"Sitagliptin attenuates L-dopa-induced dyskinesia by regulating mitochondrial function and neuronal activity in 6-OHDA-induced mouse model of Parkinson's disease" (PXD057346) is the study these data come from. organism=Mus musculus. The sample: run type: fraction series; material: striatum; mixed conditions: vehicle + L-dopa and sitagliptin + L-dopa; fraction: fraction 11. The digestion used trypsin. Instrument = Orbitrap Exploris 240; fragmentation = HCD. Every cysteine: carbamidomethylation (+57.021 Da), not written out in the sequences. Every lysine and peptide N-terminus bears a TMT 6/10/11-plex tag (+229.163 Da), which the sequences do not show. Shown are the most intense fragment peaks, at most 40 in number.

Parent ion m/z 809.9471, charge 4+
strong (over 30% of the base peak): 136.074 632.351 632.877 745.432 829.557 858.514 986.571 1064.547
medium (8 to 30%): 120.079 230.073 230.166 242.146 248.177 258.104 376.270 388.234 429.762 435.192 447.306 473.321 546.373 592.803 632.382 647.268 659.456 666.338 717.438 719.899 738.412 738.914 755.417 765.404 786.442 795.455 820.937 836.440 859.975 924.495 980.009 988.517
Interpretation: ASPFLLQYIQEEIPDYRN(+0.98)AVIVAK
Confidence: 90%
Alternative assignments: ASPFLLQYIQEEIPDYRNAVIVAK selected as M+1 (confidence 5%)
Modifications: deamidation on N18
Theoretical neutral mass: 3235.7898 Da
Error: -9.4 ppm
Share of listed intensity explained: 63%
Backbone bonds with an ion: 11 of 23
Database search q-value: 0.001
Protein: Phosphoribosyl pyrophosphate synthase-associated protein 2 (Prpsap2, Q8R574)
Residues: 165-188
Species: Mus musculus
Precursor neutral mass: 3235.759 Da
Order not shown by the fragments: A1-S2, P3-F4, Y8-I13, P14-N18, A19-V20
Fragment annotation (first sequence):
376.270,y1+
447.306,y2+
546.373,y3+
659.456,y4+
829.557,y6+
738.412,y11++
388.234,b2+
632.351,b4+
745.432,b5+
858.514,b6+
986.571,b7+
786.442,y12-NH3++
717.438,a5+
242.146,internal LQ
258.104,internal QE
435.192,internal DYR
647.268,internal PDYRN(+0.98)
120.079,Imm-F
136.074,Imm-Y
230.166,whole tag
738.914,y11++ isotope